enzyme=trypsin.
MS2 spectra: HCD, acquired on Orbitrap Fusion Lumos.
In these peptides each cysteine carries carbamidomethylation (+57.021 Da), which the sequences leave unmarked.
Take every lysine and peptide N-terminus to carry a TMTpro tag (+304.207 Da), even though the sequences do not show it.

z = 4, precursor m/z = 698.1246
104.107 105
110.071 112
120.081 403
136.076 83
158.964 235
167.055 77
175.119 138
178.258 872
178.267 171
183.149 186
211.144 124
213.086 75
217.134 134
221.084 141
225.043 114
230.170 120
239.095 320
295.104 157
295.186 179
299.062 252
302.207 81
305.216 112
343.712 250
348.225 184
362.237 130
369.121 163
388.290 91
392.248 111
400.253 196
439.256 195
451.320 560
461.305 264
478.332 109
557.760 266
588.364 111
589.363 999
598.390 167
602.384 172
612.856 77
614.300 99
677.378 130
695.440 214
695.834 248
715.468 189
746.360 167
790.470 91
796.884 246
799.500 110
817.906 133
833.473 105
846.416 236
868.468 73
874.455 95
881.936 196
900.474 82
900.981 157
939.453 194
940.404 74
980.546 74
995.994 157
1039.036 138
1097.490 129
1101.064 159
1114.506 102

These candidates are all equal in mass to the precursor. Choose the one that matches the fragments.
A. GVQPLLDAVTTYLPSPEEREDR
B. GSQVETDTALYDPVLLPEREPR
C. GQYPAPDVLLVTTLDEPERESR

Answer: A (GVQPLLDAVTTYLPSPEEREDR). Match counts for b and y ions: 16 for A, 2 for B and 2 for C.

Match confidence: high, 99%
Peak labels:
- imm. Y, 136.076
- y1, 175.119
- whole tag, 305.216
- b1, 362.237
- internal-PLLD, 439.256
- b2, 461.305
- y9 2+, 557.760
- b3, 589.363
- y10 2+, 614.300
- y11 2+, 695.834
- y12 2+, 746.360
- y13 2+, 796.884
- b5, 799.500
- y14 2+, 846.416
- y15 2+, 881.936
- y16 2+, 939.453
- y17 2+, 995.994
- y9-NH3, 1097.490
- y19 2+, 1101.064
- y9, 1114.506